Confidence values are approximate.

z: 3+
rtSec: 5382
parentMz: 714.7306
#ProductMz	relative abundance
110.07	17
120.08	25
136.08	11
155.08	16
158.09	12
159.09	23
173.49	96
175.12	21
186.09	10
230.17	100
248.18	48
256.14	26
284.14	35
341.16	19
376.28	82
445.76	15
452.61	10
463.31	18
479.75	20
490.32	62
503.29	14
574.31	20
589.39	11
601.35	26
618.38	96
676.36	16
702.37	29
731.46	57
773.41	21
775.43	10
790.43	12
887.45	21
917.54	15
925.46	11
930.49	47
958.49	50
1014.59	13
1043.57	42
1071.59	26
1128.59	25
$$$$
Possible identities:
1. RQFAAQANAIGPWIQNK(+229.16) [confident]
Calculated mass: 2141.1697 Da
Mass error: +0.1 ppm
Cleavages seen: 11 of 16
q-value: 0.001
Protein: Actinin alpha 2 (ACTN2, A0A8D1QD64)
Residues: 640-656
Residues whose order the peaks leave open: R1-A5, I10-G11
Peak assignments: intact tag 230.17; y3 618.38; y1 376.28; y2 490.32; y4 731.46; b9 958.49; a9 930.49; PW internal 284.14; b6 702.37; y3-NH3 601.35; p^2 1071.59; PW-CO internal 256.14; Imm-F 120.08; b11 1128.59; Imm-W 159.09; b8 887.45; b7 773.41; b9^2 479.75; b5 574.31; GPW internal 341.16; GP internal 155.08; y5 917.54; y6 1014.59; AN-CO internal 158.09; AN internal 186.09

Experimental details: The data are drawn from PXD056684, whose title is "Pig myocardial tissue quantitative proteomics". Sample origin: Sus scrofa domesticus. Sample conditions: strain: Large White; material: myocardial tissue. The protein sample was treated with trypsin for digestion. Instrument: Orbitrap Fusion, HCD.